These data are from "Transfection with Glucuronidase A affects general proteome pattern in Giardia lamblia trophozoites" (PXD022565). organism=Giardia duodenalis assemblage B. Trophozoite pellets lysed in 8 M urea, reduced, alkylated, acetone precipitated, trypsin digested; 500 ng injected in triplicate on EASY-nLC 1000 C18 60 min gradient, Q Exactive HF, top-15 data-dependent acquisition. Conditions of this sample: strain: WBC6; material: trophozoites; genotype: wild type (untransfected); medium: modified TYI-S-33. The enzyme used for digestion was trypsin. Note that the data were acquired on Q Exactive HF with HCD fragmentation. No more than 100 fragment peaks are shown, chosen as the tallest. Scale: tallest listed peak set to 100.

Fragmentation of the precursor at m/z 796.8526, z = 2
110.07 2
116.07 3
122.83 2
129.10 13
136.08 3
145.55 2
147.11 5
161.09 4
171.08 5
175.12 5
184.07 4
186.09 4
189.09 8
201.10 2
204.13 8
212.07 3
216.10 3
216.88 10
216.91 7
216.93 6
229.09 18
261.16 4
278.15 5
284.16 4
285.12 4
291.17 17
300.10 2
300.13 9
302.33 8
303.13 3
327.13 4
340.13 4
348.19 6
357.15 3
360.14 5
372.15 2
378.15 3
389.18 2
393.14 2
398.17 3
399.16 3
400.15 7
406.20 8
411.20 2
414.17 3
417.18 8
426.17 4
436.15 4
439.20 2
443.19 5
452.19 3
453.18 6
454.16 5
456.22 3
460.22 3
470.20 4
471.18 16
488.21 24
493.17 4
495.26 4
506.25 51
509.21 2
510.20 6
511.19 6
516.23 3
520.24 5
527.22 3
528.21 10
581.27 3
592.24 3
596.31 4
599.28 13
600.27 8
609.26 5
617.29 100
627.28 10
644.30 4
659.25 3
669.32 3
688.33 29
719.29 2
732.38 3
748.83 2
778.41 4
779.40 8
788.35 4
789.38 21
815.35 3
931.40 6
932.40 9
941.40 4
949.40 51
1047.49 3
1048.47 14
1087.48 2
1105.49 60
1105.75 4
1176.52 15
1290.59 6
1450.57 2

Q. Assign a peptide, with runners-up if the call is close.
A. STNNAGVC(+57.02)TAPNDSGK
Chance of being right: 0.99

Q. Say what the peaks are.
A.
147.11,y(1)
204.13,y(2)
291.17,y(3)
406.20,y(4)
520.24,y(5)
617.29,y(6)
688.33,y(7)
789.38,y(8)
949.40,y(9)
1048.47,y(10)
1105.49,y(11)
1176.52,y(12)
1290.59,y(13)
189.09,b(2)
303.13,b(3)
417.18,b(4)
488.21,b(5)
644.30,b(7)
129.10,y(1)-H2O
599.28,y(6)-H2O
600.27,y(6)-NH3
931.40,y(9)-H2O
516.23,y(10)-NH3++
1087.48,y(11)-H2O
171.08,b(2)-H2O
285.12,b(3)-H2O
399.16,b(4)-H2O
400.15,b(4)-NH3
470.20,b(5)-H2O
471.18,b(5)-NH3
527.22,b(6)-H2O
528.21,b(6)-NH3
627.28,b(7)-NH3
161.09,a(2)
389.18,a(4)
788.35,precursor-NH3++
186.09,internal NA
201.10,internal NN-CO
216.10,internal TN
229.09,internal NN
300.13,internal NNA
327.13,internal PND
357.15,internal NNAG
398.17,internal APND

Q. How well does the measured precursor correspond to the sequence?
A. Calculated m/z 796.8521 implies an error of +0.6 ppm.